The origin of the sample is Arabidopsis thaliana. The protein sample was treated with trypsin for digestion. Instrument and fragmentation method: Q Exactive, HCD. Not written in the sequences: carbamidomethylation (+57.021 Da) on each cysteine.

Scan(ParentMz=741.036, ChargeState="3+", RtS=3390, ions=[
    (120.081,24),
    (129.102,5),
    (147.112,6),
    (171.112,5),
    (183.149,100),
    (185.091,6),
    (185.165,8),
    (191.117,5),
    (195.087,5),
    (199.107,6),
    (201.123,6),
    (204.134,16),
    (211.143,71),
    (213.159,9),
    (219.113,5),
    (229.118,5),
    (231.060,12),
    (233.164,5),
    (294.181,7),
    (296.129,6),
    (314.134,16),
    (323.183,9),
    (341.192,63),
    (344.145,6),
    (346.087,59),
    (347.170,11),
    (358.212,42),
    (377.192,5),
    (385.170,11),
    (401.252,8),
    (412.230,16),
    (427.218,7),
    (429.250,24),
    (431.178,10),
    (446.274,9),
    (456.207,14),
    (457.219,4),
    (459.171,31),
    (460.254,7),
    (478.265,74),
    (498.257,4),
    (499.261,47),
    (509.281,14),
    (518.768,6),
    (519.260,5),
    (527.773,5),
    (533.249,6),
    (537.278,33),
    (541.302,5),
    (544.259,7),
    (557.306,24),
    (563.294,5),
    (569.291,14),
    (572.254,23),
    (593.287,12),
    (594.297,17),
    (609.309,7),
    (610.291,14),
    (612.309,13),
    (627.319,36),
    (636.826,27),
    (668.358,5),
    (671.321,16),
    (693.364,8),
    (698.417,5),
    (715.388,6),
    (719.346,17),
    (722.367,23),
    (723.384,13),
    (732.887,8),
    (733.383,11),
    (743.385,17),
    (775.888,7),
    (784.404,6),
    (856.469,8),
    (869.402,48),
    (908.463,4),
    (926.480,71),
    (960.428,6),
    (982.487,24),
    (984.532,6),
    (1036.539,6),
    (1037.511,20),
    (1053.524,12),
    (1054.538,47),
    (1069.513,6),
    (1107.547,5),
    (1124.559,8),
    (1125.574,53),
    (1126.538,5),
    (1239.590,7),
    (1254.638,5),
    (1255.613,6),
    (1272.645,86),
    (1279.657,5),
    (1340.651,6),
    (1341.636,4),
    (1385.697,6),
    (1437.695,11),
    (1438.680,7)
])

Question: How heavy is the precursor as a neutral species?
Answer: The value is 2220.086 Da, the product of (m/z − 1.00728) and 3.

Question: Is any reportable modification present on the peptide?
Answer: No reportable modification.

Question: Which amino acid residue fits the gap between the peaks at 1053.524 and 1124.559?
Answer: Gap 71.035: alanine (A), residue mass 71.037.

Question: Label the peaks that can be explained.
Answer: 147.112 [y1], 294.181 [y2], 478.265 [y4], 593.287 [y5], 869.402 [y7], 982.487 [y8], 1053.524 [y9], 1124.559 [y10], 1437.695 [y13], 719.346 [y13++], 775.888 [y14++], 231.060 [b2], 346.087 [b3], 459.171 [b4], 572.254 [b5], 671.321 [b6], 784.404 [b7], 129.102 [y1-H2O], 460.254 [y4-H2O], 431.178 [a4], 544.259 [a5], 314.134 [internal PTD], 344.145 [internal DDL], 385.170 [internal PTDA], 427.218 [internal LPTD], 456.207 [internal PTDAA], 569.291 [internal PTDAAL], 120.081 [F immonium]

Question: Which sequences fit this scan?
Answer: DDDLLVLPTDAALFEDPSFK (99%)

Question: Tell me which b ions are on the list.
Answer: b2, b3, b4, b5, b6 and b7.